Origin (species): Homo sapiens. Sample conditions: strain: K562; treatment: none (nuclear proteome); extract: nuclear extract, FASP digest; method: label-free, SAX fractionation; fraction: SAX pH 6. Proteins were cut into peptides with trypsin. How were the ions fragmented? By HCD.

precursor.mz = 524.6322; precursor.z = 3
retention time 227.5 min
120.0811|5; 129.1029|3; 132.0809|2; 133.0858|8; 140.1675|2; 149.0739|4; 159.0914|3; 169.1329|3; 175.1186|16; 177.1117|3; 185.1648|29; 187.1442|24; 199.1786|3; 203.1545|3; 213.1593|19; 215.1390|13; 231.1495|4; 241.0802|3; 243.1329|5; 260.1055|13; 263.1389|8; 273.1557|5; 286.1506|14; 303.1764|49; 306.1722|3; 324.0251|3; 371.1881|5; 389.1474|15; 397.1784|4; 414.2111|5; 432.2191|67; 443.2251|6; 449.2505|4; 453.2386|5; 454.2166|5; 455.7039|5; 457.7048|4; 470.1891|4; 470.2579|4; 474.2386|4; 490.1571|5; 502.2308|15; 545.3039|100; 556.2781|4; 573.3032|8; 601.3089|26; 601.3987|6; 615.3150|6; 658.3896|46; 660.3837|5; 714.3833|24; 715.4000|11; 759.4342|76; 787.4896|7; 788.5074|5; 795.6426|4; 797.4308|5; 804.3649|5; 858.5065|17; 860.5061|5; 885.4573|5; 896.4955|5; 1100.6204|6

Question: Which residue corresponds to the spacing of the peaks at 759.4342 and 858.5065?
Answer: Gap 99.0723: valine (V), residue mass 99.0684.

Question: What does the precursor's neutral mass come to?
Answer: A neutral mass of 1570.875 Da follows from (m/z − 1.00728) × 3.

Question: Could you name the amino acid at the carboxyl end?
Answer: Arginine, i.e. R.

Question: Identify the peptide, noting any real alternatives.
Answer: VLMQELVTLIEQR (confident)

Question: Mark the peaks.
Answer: 175.1186 is y1 | 185.1648 is a2 | 187.1442 is internal TL-CO | 213.1593 is b2 | 215.1390 is internal TL | 243.1329 is internal EL | 260.1055 is internal MQ | 273.1557 is y4++ | 286.1506 is y2-NH3 | 303.1764 is y2 | 389.1474 is internal MQE | 414.2111 is y3-H2O | 432.2191 is y3 | 470.2579 is internal QELV | 502.2308 is internal LMQE | 545.3039 is y4 | 658.3896 is y5 | 714.3833 is b6 | 759.4342 is y6 | 858.5065 is y7 | 896.4955 is b8-H2O | 1100.6204 is y9